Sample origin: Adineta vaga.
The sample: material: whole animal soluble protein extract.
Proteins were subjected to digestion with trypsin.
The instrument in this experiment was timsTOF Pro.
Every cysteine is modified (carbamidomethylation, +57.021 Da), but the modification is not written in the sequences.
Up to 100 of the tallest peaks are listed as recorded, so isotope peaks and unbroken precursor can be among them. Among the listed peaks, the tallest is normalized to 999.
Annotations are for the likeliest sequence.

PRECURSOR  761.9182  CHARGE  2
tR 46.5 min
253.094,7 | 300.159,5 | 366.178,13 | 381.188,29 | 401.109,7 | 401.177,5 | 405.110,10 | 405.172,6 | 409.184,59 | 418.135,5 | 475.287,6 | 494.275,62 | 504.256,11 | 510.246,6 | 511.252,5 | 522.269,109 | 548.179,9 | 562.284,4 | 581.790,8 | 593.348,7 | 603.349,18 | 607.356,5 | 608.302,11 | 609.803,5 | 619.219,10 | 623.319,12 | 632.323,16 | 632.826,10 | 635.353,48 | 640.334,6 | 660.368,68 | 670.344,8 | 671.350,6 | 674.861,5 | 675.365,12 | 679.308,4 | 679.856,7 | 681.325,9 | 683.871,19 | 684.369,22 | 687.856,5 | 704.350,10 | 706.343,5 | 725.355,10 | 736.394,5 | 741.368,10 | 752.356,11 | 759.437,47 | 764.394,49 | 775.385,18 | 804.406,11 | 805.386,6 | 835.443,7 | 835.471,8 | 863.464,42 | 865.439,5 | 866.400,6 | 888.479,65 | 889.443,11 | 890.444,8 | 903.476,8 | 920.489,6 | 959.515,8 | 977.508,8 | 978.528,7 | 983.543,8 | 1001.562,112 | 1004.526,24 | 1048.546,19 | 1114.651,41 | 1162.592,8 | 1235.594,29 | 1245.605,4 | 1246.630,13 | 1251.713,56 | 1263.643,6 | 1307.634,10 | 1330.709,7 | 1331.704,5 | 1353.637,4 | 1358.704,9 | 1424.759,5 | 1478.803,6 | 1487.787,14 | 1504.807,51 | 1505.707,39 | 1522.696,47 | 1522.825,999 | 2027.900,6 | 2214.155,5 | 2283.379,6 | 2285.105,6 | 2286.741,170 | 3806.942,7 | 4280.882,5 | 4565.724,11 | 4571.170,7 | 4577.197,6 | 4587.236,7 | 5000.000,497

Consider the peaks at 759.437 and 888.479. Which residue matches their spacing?
Gap: 129.042 | Match: glutamate (E) | Residue mass: 129.043

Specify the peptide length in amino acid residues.
Residues: 15.

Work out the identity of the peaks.
prec at 1522.825; y10 at 1001.562; b5 at 522.269; y7 at 660.368; y9 at 888.479; a5 at 494.275; b4 at 409.184; y12 at 1251.713; b7 at 764.394; b6 at 635.353; y8 at 759.437; b8 at 863.464; y11 at 1114.651; a4 at 381.188; y13(2+) iso1 at 684.369; y13(2+) at 683.871; b11 at 1048.546; y6 at 603.349; b13(2+) at 632.323; int(DHI) at 366.178; b13-H2O(2+) at 623.319; y13-NH3(2+) at 675.365; b5-H2O at 504.256; b13(2+) iso1 at 632.826; b14-H2O at 1358.704; b12 at 1162.592; b10 at 977.508; a8 at 835.471; b14-H2O(2+) at 679.856; y4 at 475.287; b9 at 920.489; b13 at 1263.643; y13-H2O(2+) at 674.861; a6 at 607.356

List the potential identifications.
GVDHILEVGGANTLK
Match confidence: confident, 99%
Competing matches: none found

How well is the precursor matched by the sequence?
m/z (calc) = 761.9148; error = +4.4 ppm.

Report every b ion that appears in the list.
b4, b5, b6, b7, b8, b9, b10, b11, b12 and b13.

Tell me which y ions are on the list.
y4, y6, y7, y8, y9, y10, y11, y12 and y13.

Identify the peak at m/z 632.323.
At m/z 632.323: b13(2+), corresponding to the first 13 residues (GVDHILEVGGANT), charge 2+.